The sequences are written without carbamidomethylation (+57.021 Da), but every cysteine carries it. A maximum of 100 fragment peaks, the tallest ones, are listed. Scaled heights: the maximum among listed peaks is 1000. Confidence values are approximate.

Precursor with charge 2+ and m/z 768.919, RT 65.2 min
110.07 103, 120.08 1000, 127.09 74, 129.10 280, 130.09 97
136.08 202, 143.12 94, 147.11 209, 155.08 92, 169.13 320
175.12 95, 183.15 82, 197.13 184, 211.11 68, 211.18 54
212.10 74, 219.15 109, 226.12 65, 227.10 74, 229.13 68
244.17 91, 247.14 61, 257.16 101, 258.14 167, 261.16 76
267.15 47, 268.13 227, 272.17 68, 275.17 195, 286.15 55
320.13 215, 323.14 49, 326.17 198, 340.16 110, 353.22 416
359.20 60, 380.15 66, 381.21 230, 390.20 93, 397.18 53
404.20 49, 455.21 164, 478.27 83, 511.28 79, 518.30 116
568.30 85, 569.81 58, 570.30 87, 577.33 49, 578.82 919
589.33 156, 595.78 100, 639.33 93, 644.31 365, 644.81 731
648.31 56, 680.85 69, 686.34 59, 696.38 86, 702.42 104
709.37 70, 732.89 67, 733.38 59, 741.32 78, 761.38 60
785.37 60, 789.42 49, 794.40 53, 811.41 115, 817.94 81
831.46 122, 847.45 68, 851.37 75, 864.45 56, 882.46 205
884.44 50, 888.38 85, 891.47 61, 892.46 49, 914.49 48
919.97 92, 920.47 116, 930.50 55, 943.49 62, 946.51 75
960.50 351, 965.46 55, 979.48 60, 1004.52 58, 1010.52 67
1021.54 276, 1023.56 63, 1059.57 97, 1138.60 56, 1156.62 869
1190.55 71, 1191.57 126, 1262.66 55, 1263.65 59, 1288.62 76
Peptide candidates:
1) IN(-nh3)GIPVEELAKDQK (confidence 0.70)
Precursor neutral mass: 1535.823 Da
Fragment matches: y_1 at 147.11; y_2 at 275.17; y_3 at 390.20; y_4 at 518.30; y_5 at 589.33; y_6 at 702.42; y_7 at 831.46; y_8 at 960.50; y_9 at 1059.57; y_10 at 1156.62; y_10++ at 578.82; b_2 at 211.11; b_3 at 268.13; b_4 at 381.21; b_5 at 478.27; b_6 at 577.33; b_12 at 1262.66; y_1-H2O at 129.10; y_1-NH3 at 130.09; y_2-H2O at 257.16; y_2-NH3 at 258.14; y_10-H2O at 1138.60; y_10-H2O++ at 569.81; y_10-NH3++ at 570.30; b_9-H2O at 930.50; a_4 at 353.22; internal PVE at 326.17; internal PVEE at 455.21; internal PVEEL at 568.30; internal PVEELA at 639.33; b_12 isotope at 1263.65

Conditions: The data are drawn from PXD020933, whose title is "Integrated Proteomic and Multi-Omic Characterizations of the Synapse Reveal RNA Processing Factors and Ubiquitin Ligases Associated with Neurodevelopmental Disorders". The study covers Homo sapiens and Mus musculus. Experimental condition: strain: hiPSC-derived induced neurons; material: induced neurons; time: 3 weeks; extract: postsynaptic density fraction. Digestion enzyme: trypsin. The fragmentation method was HCD, and the measurements were made on Q Exactive.